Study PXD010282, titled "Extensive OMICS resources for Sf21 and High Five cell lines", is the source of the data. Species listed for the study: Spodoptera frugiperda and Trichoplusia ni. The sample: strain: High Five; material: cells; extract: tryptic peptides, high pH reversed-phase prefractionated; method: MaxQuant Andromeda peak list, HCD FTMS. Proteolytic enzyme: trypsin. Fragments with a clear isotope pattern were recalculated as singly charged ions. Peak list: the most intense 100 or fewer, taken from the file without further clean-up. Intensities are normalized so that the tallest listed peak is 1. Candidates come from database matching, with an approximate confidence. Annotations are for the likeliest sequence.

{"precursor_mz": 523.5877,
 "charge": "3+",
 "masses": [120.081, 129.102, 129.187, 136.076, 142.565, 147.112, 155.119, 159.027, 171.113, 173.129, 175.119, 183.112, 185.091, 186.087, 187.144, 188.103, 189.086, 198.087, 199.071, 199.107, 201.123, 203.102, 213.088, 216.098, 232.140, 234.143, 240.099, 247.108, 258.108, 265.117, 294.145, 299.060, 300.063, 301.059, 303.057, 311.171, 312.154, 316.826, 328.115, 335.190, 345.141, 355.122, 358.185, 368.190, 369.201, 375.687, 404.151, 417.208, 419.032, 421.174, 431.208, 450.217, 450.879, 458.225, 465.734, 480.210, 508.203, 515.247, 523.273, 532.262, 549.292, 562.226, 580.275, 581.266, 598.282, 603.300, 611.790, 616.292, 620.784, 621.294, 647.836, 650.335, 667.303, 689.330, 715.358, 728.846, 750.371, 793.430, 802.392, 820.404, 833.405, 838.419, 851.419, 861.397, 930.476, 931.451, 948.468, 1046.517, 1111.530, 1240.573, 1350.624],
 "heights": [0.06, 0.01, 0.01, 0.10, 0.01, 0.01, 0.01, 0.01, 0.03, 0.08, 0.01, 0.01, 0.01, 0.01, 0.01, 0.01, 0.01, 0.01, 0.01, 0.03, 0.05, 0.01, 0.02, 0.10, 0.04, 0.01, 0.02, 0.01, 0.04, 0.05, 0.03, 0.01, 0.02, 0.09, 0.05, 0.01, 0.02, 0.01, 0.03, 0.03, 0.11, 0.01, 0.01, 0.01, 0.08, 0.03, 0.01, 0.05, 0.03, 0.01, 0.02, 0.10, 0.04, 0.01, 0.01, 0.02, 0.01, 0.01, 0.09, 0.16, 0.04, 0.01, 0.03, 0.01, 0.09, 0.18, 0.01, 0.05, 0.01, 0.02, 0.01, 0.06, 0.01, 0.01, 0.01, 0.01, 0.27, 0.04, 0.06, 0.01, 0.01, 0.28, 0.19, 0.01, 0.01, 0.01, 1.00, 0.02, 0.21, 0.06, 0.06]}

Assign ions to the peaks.
948.468 -> y8, 750.371 -> y6, 1111.530 -> y9, 851.419 -> y7, 603.300 -> y5, 532.262 -> y4, 345.141 -> int. SQE, 216.098 -> int. SQ, 136.076 -> Imm-Y, 369.201 -> y3, 173.129 -> a2, 1350.624 -> y11-H2O, 1240.573 -> y10, 120.081 -> Imm-F, 417.208 -> y7-H2O++, 201.123 -> b2, 232.140 -> y2, 258.108 -> int. QE, 171.113 -> int. PT-CO, 199.107 -> int. PT, 580.275 -> int. PTFAY, 375.687 -> y6++, 621.294 -> b5, 312.154 -> b3-NH3, 240.099 -> int. QE-H2O, 931.451 -> y8-NH3, 611.790 -> y10-H2O++, 311.171 -> b3-H2O, 508.203 -> int. SQEY, 175.119 -> y1, 833.405 -> y7-H2O, 465.734 -> y8-H2O++, 458.225 -> b4, 198.087 -> int. SQ-H2O, 421.174 -> int. QEY, 183.112 -> b2-H2O, 188.103 -> int. SQ-CO, 620.784 -> y10++

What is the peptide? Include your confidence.
LSQEYPTFAYHGR
ID confidence: 0.99

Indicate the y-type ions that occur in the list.
y1, y2, y3, y4, y5, y6, y7, y8, y9 and y10.